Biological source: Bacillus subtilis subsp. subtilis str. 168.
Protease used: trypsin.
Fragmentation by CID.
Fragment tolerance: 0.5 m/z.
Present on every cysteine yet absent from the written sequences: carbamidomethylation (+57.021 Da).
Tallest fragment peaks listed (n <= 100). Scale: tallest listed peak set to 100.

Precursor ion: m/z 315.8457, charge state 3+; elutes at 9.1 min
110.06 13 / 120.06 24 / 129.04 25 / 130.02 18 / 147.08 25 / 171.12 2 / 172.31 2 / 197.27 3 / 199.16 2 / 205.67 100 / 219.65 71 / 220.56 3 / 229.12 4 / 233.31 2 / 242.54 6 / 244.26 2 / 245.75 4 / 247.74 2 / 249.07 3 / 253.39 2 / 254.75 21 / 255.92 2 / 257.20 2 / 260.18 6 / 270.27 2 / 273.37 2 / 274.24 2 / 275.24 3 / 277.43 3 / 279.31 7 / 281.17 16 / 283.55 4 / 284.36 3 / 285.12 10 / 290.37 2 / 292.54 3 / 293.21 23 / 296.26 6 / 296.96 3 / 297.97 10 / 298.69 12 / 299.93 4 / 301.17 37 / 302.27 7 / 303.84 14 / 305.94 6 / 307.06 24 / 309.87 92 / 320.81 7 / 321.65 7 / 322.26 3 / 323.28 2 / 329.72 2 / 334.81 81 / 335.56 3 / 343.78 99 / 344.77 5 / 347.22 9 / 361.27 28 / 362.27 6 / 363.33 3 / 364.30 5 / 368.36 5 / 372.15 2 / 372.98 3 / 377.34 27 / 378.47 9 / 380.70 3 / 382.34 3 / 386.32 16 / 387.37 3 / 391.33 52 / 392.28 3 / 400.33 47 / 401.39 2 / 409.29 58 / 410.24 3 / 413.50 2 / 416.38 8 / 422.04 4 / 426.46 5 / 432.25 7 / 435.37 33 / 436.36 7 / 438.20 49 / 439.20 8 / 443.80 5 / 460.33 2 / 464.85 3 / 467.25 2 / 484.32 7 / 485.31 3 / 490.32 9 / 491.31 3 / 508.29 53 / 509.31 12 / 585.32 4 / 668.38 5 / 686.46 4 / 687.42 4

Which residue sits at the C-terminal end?
Lysine (K)

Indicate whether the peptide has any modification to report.
No.

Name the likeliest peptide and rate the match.
RSGHFTLK
Estimated confidence: 99%

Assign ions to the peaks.
110.06 = imm. H; 120.06 = imm. F; 129.04 = y1-H2O or a1; 147.08 = y1; 219.65 = b4^2; 254.75 = y4^2; 260.18 = y2; 293.21 = b5^2; 301.17 = b3; 309.87 = parent-H2O^3; 334.81 = b6-H2O^2; 343.78 = b6^2; 361.27 = y3; 362.27 = y3+i; 386.32 = y7-H2O^2; 391.33 = b7-H2O^2; 400.33 = b7^2; 438.20 = b4; 439.20 = b4+i; 490.32 = y4-H2O; 508.29 = y4; 509.31 = y4+i; 585.32 = b5

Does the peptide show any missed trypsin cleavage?
Yes, 1; the enzyme did not cut after R1.

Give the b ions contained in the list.
b3, b4, b5, b6 and b7.

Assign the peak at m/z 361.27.
That's y3 at m/z 361.27, in other words the last 3 residues (TLK), charge 1+.

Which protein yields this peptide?
Amidophosphoribosyltransferase (purF, P00497), residues 148 to 155.